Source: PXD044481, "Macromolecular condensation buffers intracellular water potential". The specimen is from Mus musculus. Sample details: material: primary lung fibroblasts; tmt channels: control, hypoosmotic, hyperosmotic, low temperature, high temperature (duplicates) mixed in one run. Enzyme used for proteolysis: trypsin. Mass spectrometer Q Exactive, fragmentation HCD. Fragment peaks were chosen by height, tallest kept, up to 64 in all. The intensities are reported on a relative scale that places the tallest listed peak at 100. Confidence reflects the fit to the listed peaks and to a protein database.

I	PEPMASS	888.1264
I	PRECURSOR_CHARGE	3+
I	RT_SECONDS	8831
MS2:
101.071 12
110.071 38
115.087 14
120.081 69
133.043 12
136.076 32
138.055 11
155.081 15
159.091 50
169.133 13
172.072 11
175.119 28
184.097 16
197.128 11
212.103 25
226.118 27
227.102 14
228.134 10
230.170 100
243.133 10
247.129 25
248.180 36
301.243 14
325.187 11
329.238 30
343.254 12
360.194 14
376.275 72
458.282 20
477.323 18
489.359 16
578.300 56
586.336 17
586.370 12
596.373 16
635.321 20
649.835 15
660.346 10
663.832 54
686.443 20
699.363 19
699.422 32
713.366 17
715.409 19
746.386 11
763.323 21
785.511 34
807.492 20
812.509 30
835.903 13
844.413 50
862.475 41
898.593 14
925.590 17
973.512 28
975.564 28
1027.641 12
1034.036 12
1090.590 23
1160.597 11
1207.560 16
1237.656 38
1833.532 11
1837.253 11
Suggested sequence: (+229.16)-NRIPESGGDNGVFDIFELIGGAR
Reliability: confident, 99%
Modifications: a TMT 6/10/11-plex tag on the N-terminus; Elemental formula: C114[13C]4H185N32[15N]O37; Mass error: -5.3 ppm; Bonds covered: 11 of 22; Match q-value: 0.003; Protein match: Thrombospondin-1 (Thbs1, P35441); Taxon: Mus musculus; Neutral mass: 2661.357 Da; Termini: one end was not made by the enzyme
Matched peaks: y1 = 175.119, y4 = 360.194, y6 = 586.370, y7 = 715.409, y8 = 862.475, y9 = 975.564, y10 = 1090.590, y11 = 1237.656, b9++ = 578.300, b10++ = 635.321, b11++ = 663.832, b12++ = 713.366, b14++ = 844.413, y12-NH3++ = 660.346, b3-NH3 = 596.373, b14-NH3++ = 835.903, internal-IGG = 228.134, imm F = 120.081, intact tag = 230.170